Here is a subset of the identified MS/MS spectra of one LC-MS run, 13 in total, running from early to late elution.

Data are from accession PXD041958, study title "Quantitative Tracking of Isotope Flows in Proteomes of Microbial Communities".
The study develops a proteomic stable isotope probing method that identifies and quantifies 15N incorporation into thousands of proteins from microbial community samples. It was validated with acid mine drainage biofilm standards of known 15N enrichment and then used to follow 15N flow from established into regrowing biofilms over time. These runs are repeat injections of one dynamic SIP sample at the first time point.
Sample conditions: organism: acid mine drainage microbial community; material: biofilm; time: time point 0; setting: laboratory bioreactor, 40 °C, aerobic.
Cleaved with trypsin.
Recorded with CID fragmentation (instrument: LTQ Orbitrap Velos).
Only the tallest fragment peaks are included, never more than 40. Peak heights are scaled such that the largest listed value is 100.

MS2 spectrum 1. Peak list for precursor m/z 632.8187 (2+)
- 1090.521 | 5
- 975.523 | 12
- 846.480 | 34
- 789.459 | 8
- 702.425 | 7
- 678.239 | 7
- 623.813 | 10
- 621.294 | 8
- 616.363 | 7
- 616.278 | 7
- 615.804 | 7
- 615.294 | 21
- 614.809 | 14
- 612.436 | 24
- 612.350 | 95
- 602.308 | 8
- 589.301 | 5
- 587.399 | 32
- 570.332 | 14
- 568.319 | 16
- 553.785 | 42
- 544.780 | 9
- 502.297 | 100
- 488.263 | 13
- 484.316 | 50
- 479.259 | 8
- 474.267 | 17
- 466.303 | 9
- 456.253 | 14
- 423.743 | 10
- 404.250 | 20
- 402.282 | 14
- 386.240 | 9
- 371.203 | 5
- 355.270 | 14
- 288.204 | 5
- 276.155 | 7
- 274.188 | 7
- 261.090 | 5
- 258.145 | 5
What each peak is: 274.19 is y2+ +VR, 402.28 is y3+ +K, 587.40 is y5+ +GK, 702.43 is y6+ +D, 789.46 is y7+ +S, 846.48 is y8+ +G, 423.74 is y8++, 975.52 is y9+ +E, 488.26 is y9++, 553.79 is y10++ +M, 589.30 is y11++ +A, 678.24 is b7+, 1090.52 is b11+, 479.26 is y9-H2O++, 544.78 is y10-H2O++, 623.81 is p-H2O++
Match: SAMEGSDGKKVR (prob. 99%)
Bond coverage: 10 of 11; Precursor neutral mass: 1263.623 Da

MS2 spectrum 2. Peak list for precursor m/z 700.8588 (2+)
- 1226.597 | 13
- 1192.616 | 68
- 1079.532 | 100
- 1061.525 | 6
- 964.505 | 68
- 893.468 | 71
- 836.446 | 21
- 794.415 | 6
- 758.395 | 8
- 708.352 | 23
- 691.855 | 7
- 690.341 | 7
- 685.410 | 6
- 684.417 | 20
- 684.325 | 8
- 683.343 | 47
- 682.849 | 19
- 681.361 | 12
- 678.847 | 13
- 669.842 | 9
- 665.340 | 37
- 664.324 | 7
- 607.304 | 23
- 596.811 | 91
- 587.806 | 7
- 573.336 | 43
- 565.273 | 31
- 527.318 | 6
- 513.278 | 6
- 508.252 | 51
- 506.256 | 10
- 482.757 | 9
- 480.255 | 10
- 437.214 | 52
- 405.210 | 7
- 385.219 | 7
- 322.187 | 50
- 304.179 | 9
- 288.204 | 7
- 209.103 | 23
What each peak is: 405.21 is y3+ +TER, 506.26 is y4+ +T, 607.30 is y5+ +T, 708.35 is y6+ +T, 836.45 is y7+ +K, 893.47 is y8+ +G, 964.51 is y9+ +A, 482.76 is y9++, 1079.53 is y10+ +D, 1192.62 is y11+ +I, 596.81 is y11++, 665.34 is y12++ +H, 209.10 is b2+ +AH, 322.19 is b3+ +I, 437.21 is b4+ +D, 508.25 is b5+ +A, 565.27 is b6+ +G, 794.42 is b8+ +KT, 1226.60 is b12+, 690.34 is y6-H2O+, 1061.53 is y10-H2O+, 587.81 is y11-H2O++, 304.18 is b3-H2O+, 480.26 is a5+, 691.86 is p-H2O++
Match: AHIDAGKTTTTER (prob. 99%)
Bond coverage: 11 of 12; Precursor neutral mass: 1399.703 Da

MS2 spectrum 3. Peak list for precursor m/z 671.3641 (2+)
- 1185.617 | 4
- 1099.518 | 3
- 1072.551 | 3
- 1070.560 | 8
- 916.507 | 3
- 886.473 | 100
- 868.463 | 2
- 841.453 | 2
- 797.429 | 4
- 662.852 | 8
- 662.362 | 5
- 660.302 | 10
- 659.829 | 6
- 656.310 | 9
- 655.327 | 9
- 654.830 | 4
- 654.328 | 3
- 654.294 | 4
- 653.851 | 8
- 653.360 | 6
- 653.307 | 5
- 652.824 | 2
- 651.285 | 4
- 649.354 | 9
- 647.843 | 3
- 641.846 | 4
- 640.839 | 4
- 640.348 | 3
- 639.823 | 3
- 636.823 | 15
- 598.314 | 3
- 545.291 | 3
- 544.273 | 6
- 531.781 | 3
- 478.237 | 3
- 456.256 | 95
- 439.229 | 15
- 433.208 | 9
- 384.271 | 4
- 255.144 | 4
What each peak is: 886.47 is y8+, 1185.62 is y11+ +LAD, 456.26 is b4+, 841.45 is b8+, 1070.56 is b10+ +TQ, 255.14 is y2-NH3+, 868.46 is y8-H2O+, 439.23 is b4-NH3+, 662.36 is p-H2O++, 662.85 is p-NH3++
Match: RLADGTQVTQPR (prob. 90%)
Bond coverage: 4 of 11; Precursor neutral mass: 1340.714 Da

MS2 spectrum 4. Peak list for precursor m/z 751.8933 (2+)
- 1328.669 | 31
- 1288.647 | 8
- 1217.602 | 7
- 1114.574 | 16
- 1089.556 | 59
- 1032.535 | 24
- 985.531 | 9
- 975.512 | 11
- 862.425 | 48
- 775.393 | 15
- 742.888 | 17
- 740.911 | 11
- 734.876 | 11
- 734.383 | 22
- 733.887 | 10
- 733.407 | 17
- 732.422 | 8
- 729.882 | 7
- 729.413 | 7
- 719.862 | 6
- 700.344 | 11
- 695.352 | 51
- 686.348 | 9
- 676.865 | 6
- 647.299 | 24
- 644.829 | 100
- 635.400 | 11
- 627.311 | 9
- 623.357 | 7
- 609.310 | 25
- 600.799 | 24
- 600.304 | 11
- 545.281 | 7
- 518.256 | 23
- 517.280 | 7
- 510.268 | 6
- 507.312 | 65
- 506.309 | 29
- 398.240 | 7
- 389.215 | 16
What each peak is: 389.22 is y3+ +VDR, 518.26 is y4+ +E, 647.30 is y5+ +E, 775.39 is y6+ +K, 862.43 is y7+ +S, 975.51 is y8+ +L, 1032.54 is y9+ +G, 1089.56 is y10+ +G, 545.28 is y10++, 1217.60 is y11+ +Q, 609.31 is y11++, 1288.65 is y12+ +A, 644.83 is y12++, 695.35 is y13++ +T, 985.53 is b10+, 1114.57 is b11+ +E, 1328.67 is b13+ +VD, 600.30 is y11-H2O++, 600.80 is y11-NH3++, 686.35 is y13-H2O++, 510.27 is b6-H2O+, 623.36 is b7-H2O+, 742.89 is p-H2O++
Match: ITAQGGLSKEEVDR (prob. 99%)
Bond coverage: 12 of 13; Precursor neutral mass: 1501.772 Da

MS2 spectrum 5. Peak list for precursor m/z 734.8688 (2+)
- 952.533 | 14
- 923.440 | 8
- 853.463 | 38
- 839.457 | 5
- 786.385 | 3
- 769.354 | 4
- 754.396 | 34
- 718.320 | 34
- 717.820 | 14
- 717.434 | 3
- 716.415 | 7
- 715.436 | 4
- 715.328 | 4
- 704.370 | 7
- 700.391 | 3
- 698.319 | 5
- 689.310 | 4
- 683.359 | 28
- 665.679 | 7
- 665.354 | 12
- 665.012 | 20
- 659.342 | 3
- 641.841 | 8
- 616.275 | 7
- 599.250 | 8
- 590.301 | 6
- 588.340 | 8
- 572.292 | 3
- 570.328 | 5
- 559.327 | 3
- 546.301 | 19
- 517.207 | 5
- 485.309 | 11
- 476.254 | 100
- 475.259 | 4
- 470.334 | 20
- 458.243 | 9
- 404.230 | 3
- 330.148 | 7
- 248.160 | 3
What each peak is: 546.30 is y5+, 683.36 is y6+ +H, 754.40 is y7+ +A, 853.46 is y8+ +V, 952.53 is y9+ +V, 641.84 is y12++ +NCL, 517.21 is b5+, 616.28 is b6+ +V, 786.39 is b8+ +VA, 923.44 is b9+ +H, 665.35 is y6-H2O+, 599.25 is b6-NH3+, 698.32 is b7-NH3+, 769.35 is b8-NH3+
Match: GENCLVVAHGNSLR (prob. 90%)
Bond coverage: 6 of 13; Precursor neutral mass: 1467.723 Da

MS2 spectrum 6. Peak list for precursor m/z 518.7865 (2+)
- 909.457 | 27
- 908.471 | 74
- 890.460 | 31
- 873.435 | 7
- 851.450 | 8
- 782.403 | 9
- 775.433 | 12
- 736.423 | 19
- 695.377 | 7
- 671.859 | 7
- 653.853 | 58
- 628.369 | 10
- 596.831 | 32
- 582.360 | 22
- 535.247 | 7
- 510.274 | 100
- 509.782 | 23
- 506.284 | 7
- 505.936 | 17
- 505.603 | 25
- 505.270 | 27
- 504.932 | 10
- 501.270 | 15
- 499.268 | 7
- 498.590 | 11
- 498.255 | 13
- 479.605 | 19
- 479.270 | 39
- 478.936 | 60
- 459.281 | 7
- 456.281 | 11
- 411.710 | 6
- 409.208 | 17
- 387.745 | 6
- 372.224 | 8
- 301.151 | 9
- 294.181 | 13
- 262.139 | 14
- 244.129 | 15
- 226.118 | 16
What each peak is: 262.14 is y2+ +DK, 409.21 is y3+ +F, 736.42 is y6+ +TIL, 851.45 is y7+ +D, 908.47 is y8+ +G, 301.15 is b3+ +KGD, 628.37 is b6+ +TIL, 775.43 is b7+ +F, 890.46 is b8+ +D, 244.13 is y2-H2O+, 505.27 is y4-NH3+, 498.26 is b5-NH3+, 873.44 is b8-NH3+, 509.78 is p-H2O++, 510.27 is p-NH3++
Match: KGDTILFDK (prob. 99%)
Bond coverage: 6 of 8; Precursor neutral mass: 1035.558 Da

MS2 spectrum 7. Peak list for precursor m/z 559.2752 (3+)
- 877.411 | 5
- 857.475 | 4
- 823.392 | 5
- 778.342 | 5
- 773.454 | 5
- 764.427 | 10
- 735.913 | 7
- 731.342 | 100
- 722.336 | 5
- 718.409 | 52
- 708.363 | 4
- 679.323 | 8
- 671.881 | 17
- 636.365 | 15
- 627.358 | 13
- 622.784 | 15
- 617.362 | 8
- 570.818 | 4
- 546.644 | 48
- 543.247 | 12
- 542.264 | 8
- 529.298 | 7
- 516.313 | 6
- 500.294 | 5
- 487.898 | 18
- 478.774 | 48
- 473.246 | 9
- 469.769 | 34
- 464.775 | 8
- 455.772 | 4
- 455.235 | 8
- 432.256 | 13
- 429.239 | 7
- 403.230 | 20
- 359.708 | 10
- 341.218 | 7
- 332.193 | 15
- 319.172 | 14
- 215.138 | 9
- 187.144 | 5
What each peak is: 319.17 is y3+ +GSR, 432.26 is y4+ +I, 708.36 is y6+ +FE, 823.39 is y7+ +D, 731.34 is y13++, 487.90 is y13+++, 215.14 is b2+ +IT, 622.78 is b11++, 679.32 is b12++ +I, 722.34 is y13-H2O++, 187.14 is a2+
Match: ITPSHSMVDFEIGSR (prob. 90%)
Bond coverage: 5 of 14; Precursor neutral mass: 1674.804 Da

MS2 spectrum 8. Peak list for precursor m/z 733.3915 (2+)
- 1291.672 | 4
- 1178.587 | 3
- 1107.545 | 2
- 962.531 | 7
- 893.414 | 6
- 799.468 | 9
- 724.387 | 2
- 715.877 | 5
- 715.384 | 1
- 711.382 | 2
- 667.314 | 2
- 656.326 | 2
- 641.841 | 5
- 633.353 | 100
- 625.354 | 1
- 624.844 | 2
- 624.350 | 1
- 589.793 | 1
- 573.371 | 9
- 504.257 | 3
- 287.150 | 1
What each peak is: 573.37 is y5+, 799.47 is y7+ +PE, 962.53 is y8+ +Y, 633.35 is y10++ +FR, 504.26 is b4+, 667.31 is b5+ +Y, 893.41 is b7+ +PE, 1107.55 is b9+ +TL, 1178.59 is b10+ +A, 589.79 is b10++, 1291.67 is b11+ +L, 624.35 is y10-H2O++, 624.84 is y10-NH3++, 724.39 is p-H2O++, 625.35 is internal PETLAL
Match: AEFRYPETLALR (prob. 99%)
Bond coverage: 7 of 11; Precursor neutral mass: 1464.768 Da

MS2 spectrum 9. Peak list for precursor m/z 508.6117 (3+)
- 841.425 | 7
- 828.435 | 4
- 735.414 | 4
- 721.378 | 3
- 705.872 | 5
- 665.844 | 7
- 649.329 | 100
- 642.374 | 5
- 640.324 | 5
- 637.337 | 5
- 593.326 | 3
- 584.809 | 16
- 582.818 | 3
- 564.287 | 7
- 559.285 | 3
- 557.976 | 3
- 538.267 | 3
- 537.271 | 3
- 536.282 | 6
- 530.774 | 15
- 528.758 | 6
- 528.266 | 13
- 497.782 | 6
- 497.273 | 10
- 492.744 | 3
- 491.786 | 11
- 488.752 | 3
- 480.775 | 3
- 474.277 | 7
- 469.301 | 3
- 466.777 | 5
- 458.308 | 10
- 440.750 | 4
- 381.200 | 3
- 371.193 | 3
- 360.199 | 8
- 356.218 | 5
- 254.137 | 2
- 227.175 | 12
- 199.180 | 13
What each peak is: 360.20 is y3+ +ANR, 254.14 is y4++ +F, 564.29 is y5+ +G, 492.74 is y8++ +KEY, 528.27 is y9++ +A, 584.81 is y10++ +L, 649.33 is y11++ +E, 705.87 is y12++ +L, 227.18 is b2+ +LL, 356.22 is b3+ +E, 469.30 is b4+ +L, 480.78 is b8++, 582.82 is b10++ +GF, 640.32 is y11-H2O++, 199.18 is a2+
Match: LLELAKEYGFANR (prob. 99%)
Bond coverage: 8 of 12; Precursor neutral mass: 1522.813 Da

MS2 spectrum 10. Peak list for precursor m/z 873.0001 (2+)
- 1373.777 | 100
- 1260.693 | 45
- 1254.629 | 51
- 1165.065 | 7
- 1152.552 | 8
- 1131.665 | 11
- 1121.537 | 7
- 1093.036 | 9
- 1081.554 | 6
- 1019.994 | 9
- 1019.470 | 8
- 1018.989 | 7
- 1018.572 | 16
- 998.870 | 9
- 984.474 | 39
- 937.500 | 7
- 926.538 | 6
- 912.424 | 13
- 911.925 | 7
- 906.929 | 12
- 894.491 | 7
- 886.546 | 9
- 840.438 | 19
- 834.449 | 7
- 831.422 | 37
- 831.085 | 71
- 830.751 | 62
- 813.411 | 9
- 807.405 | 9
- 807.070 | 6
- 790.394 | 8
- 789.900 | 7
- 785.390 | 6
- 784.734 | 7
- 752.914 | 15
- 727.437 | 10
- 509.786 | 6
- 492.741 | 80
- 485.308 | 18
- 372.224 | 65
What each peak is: 372.22 is y4+, 485.31 is y5+ +I, 727.44 is y7+ +LE, 834.45 is b8+, 1018.57 is b10+ +AI, 509.79 is b10++, 1131.67 is b11+ +L, 1260.69 is b12+ +E, 1373.78 is b13+ +I
Match: [-17.0265]-QLRPAVGEAILEIPAGK (prob. 90%)
Bond coverage: 5 of 16; Precursor neutral mass: 1743.986 Da

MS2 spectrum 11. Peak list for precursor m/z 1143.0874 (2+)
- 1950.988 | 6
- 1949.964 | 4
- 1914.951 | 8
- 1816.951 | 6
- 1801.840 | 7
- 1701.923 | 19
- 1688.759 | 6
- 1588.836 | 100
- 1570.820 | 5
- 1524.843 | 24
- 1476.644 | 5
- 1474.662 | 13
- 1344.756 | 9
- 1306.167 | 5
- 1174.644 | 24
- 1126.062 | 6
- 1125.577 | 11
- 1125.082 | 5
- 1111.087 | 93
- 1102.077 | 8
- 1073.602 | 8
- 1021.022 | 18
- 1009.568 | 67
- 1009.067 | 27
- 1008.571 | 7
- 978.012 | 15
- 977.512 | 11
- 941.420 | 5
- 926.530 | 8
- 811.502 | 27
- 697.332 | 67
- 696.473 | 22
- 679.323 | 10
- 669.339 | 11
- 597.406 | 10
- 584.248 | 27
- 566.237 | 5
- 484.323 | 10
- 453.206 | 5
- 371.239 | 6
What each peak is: 371.24 is y3+ +VPR, 484.32 is y4+ +L, 597.41 is y5+ +I, 696.47 is y6+ +V, 811.50 is y7+ +D, 926.53 is y8+ +D, 1073.60 is y9+ +F, 1174.64 is y10+ +T, 1344.76 is y12+ +GL, 1588.84 is y14+ +PM[+15.9949], 1701.92 is y15+ +L, 1816.95 is y16+ +D, 977.51 is y17++ +H, 1021.02 is y18++ +S, 584.25 is b5+, 697.33 is b6+ +L, 941.42 is b8+ +PM[+15.9949], 1474.66 is b13+, 1688.76 is b15+ +DV, 1801.84 is b16+ +I, 1914.95 is b17+ +L, 1524.84 is y14-CH4SO+, 1570.82 is y14-H2O+, 566.24 is b5-H2O+, 679.32 is b6-H2O+, 669.34 is a6+, 1111.09 is p-CH4SO++, 453.21 is internal LSHD, 978.01 is y17++ M+1
Match: MLSHDLPM[+15.9949]GLTFDDVILVPR (prob. 98%)
Bond coverage: 14 of 19; Precursor neutral mass: 2284.160 Da

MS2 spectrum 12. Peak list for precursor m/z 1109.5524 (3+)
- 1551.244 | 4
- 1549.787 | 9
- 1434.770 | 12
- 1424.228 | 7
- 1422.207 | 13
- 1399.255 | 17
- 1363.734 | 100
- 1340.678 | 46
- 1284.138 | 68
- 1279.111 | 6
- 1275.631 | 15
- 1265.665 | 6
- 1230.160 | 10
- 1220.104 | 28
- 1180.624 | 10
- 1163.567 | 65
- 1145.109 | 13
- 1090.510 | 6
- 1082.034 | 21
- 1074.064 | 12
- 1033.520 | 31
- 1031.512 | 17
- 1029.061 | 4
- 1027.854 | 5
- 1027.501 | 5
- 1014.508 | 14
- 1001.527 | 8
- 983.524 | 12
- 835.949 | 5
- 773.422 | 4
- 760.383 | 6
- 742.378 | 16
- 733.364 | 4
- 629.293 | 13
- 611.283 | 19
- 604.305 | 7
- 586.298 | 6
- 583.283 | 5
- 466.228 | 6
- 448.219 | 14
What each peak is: 733.36 is y6+, 1031.51 is y18++, 1082.03 is y19++ +T, 1163.57 is y20++ +Y, 1220.10 is y21++ +I, 1284.14 is y22++ +Q, 1340.68 is y23++ +I, 1422.21 is y24++ +Y, 1014.51 is y26+++ +PT, 1549.79 is y27++ +G, 1033.52 is y27+++, 760.38 is b7+, 1001.53 is b9+ +QI, 1275.63 is y22-NH3++, 466.23 is b5-H2O+, 629.29 is b6-H2O+, 742.38 is b7-H2O+, 983.52 is b9-H2O+
Match: EVGPTYIQIYTPCILEIGKQSMEGLQEMR (prob. 90%)
Bond coverage: 10 of 28; Precursor neutral mass: 3325.635 Da

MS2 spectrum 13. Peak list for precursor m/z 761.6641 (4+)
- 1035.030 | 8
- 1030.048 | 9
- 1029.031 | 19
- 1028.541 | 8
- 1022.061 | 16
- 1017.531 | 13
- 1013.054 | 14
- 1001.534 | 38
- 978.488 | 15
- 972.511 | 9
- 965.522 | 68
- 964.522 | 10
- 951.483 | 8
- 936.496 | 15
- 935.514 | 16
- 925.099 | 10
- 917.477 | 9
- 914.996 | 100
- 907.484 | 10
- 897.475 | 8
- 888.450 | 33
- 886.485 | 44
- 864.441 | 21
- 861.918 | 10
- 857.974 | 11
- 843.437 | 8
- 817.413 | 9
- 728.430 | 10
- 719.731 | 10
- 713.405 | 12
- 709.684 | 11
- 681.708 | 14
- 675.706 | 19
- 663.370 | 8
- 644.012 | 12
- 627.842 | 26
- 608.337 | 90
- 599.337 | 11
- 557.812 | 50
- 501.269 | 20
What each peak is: 728.43 is y13++, 857.97 is y15++ +QM, 886.49 is y16++ +G, 915.00 is y17++ +G, 965.52 is y18++ +T, 644.01 is y18+++, 1022.06 is y19++ +L, 681.71 is y19+++, 817.41 is b7+, 888.45 is b8+ +A, 1001.53 is b9+ +I, 501.27 is b9++, 557.81 is b10++ +L, 608.34 is b11++ +T, 951.48 is b18++, 599.34 is y5-NH3+, 663.37 is y12-NH3++, 1013.05 is y19-H2O++, 627.84 is b12-H2O++
Match: KAM[+15.9949]LEDIAILTGGQMIAEDLGLKLENLK (prob. 90%)
Bond coverage: 9 of 27; Precursor neutral mass: 3042.627 Da